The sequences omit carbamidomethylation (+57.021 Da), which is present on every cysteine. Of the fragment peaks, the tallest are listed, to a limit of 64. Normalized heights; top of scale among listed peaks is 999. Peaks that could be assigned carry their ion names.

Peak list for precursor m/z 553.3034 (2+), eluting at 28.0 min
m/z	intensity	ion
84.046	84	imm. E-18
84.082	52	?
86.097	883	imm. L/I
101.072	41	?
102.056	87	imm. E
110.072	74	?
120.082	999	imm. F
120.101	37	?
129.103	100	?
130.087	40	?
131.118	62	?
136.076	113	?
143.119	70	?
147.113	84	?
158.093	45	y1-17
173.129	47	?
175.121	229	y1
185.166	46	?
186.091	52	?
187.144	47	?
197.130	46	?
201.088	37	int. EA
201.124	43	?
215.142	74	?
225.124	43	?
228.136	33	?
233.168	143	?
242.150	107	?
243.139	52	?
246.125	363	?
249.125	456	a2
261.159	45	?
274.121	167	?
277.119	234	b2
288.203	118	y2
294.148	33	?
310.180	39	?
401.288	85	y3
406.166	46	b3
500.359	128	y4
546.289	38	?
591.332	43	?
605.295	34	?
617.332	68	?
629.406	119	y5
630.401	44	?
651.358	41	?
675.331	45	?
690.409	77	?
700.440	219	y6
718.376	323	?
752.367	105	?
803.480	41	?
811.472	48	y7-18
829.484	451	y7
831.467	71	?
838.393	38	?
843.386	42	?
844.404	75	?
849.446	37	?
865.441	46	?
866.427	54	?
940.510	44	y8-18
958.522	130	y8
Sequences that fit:
  FEEAEVIIR (confidence 0.99)
Mods: none | Share of listed intensity explained: 58% | Cleavages seen: 8 of 8 | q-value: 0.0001 | Residues the ladder does not order: none

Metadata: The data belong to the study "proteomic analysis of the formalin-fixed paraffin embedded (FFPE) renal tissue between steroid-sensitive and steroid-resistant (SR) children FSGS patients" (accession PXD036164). The biological source of the sample is Homo sapiens. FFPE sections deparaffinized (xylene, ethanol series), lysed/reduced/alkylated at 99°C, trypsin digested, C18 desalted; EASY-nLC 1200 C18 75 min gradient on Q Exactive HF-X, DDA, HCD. The sample was digested using trypsin. Fragmentation method: HCD.